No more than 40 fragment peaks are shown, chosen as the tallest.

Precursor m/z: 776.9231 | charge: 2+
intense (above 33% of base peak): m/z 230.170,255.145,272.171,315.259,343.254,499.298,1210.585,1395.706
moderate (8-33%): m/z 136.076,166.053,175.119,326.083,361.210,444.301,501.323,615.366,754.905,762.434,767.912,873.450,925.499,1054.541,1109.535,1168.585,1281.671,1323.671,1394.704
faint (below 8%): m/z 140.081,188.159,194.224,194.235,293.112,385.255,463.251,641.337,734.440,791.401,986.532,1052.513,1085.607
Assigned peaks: y_1 175.119, y_2 272.171, y_3 385.255, y_4 499.298, y_6 791.401, y_9 1052.513, y_10 1109.535, y_11 1210.585, b_1 343.254, b_2 444.301, b_3 501.323, b_5 615.366, b_6 762.434, b_7 925.499, b_8 1054.541, b_9 1168.585, b_10 1281.671, y_2-NH3 255.145, a_1 315.259, a_6 734.440, precursor-H2O^2 767.912, int YE 293.112, Imm-Y 136.076, intact tag 230.170
Proposed peptide: [+229.1629]-ITGGGFYENIPR
Confidence: 0.99
Elemental formula: C68[13C]4H110N17[15N]O20 | Theoretical neutral mass: 1551.8248 Da | Error: +4.4 ppm | Cleavages seen: 10 of 11 | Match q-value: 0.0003 | Protein's organism: Oceanidesulfovibrio marinus | Cleavage: one end was not made by the enzyme

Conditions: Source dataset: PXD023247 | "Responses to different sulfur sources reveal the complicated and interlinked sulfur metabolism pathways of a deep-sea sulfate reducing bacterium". The sample material stems from Oceanidesulfovibrio marinus. The sample: run type: fraction series; strain: CS1; material: cells. The protease here was trypsin. Instrument: Q Exactive Plus; fragmentation: HCD.